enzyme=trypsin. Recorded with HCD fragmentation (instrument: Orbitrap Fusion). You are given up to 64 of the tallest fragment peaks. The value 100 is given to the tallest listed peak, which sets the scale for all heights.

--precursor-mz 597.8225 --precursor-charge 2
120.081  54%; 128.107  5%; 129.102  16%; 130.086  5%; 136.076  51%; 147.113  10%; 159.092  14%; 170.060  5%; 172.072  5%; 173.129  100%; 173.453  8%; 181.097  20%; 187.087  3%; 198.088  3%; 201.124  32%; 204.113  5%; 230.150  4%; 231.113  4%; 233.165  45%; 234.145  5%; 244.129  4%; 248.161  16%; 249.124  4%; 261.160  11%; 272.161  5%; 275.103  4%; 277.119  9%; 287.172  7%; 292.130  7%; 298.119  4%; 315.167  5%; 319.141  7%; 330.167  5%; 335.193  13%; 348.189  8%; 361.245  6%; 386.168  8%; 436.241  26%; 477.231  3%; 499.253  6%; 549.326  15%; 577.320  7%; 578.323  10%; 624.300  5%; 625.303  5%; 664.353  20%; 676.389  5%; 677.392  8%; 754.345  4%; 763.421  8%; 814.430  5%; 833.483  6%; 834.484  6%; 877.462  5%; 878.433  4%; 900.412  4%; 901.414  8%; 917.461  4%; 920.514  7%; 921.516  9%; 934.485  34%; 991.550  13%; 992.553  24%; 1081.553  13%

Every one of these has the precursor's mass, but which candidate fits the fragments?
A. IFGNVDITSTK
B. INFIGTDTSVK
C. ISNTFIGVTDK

A, IFGNVDITSTK.

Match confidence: confident, 99%
Explained peaks:
* 120.081 = F immonium
* 129.102 = y1-H2O
* 130.086 = y1-NH3
* 147.113 = y1
* 230.150 = y2-H2O
* 233.165 = a2
* 248.161 = y2
* 261.160 = b2
* 319.141 = int FGN
* 330.167 = int DIT
* 335.193 = y3
* 386.168 = int GNVD
* 436.241 = y4
* 549.326 = y5
* 664.353 = y6
* 763.421 = y7
* 877.462 = y8
* 917.461 = y9-NH3
* 934.485 = y9
* 1081.553 = y10
Looks chimeric with: YQFEFENSK, 2+, precursor 596.27. Ions: y2 234.145, b2 292.130, y3 348.189, y4 477.231, y5 624.300, y7 900.412